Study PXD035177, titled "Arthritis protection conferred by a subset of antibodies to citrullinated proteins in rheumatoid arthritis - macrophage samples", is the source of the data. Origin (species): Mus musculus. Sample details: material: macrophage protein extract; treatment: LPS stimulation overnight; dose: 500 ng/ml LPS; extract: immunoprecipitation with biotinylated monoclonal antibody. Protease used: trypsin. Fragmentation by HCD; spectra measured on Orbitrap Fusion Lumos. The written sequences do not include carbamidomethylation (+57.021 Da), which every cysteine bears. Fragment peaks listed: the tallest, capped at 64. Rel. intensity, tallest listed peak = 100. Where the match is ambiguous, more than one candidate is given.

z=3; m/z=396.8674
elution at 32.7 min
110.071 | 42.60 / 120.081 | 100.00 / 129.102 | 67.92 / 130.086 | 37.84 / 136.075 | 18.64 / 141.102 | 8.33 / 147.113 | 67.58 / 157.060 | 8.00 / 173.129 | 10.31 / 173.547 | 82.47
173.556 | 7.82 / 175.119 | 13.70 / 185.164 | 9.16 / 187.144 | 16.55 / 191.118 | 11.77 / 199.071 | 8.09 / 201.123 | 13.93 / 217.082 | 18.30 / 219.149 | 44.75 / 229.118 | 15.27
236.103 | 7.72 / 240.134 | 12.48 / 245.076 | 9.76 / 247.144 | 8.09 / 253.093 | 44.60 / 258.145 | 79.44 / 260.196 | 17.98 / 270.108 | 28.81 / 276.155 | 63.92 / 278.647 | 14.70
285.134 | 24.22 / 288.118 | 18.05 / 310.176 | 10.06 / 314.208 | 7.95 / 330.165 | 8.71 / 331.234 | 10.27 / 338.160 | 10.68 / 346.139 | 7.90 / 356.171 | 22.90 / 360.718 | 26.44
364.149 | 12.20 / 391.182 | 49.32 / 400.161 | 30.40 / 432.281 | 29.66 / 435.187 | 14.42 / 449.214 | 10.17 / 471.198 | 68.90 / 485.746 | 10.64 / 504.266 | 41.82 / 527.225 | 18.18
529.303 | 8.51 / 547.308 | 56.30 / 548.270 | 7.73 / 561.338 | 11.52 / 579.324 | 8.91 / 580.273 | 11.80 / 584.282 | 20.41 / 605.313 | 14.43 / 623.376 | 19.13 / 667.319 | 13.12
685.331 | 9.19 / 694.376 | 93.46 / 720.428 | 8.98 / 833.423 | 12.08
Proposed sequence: AFHDLTLDEK
Match probability: 99%
Mods: none; Elemental formula: C53H81N13O18; Mass error: -1.6 ppm; Matched intensity: 57%; Backbone bonds with an ion: 8 of 9; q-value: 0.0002; Source protein: E3 ISG15--protein ligase Herc6 (Herc6, F2Z461); Position in protein: 919-928; Protein's organism: Mus musculus; Neutral mass: 1187.580 Da
Peak annotations:
- Imm-F, 120.08
- y2-H2O, 258.15
- b4, 471.20
- y1-H2O, 129.10
- y1, 147.11
- y2, 276.16
- y3, 391.18
- internal-HD, 253.09
- Imm-H, 110.07
- y4, 504.27
- y1-NH3, 130.09
- internal-FHD, 400.16
- internal-FH, 285.13
- b3, 356.17
- b5, 584.28
- internal-DE-CO, 217.08
- internal-DL, 229.12
- y5, 605.31
- internal-DL-CO, 201.12
- b6-H2O, 667.32
- y7, 833.42
- a2, 191.12
- b3-H2O, 338.16
- y8++, 485.75
- internal-DE, 245.08
- b6, 685.33
- internal-DLT, 330.17
- b4++, 236.10